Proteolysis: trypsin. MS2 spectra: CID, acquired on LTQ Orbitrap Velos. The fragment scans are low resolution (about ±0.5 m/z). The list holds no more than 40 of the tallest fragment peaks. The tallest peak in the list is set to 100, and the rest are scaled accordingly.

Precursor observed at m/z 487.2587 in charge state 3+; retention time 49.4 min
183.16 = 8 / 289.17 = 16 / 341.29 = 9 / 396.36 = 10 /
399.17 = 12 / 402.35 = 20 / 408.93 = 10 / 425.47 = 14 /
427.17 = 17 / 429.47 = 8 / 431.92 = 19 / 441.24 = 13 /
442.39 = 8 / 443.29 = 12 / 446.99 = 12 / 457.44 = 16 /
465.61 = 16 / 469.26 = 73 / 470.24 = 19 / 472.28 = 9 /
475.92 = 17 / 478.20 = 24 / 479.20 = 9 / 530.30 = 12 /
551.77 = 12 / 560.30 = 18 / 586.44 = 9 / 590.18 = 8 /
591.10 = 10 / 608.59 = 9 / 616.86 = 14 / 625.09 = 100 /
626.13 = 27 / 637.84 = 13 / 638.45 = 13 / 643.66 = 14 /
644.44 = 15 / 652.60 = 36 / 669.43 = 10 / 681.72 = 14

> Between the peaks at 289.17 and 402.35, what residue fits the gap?
Here the gap is 113.18, a match for leucine or isoleucine (L/I) with its residue mass of 113.08.

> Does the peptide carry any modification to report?
No, there is none to report.

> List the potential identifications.
GVAIQEAFNQINR (99%)

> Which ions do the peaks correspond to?
y2 = 289.17 | y3 = 402.35 | y4 = 530.30 | y5 = 644.44 | y6++ = 396.36 | y7++ = 431.92 | y9++ = 560.30 | y10++ = 616.86 | y11++ = 652.60 | b4 = 341.29 | b5 = 469.26 | b7 = 669.43 | b8++ = 408.93 | b11++ = 586.44 | b12++ or y11-H2O++ = 643.66 | b5 isotope = 470.24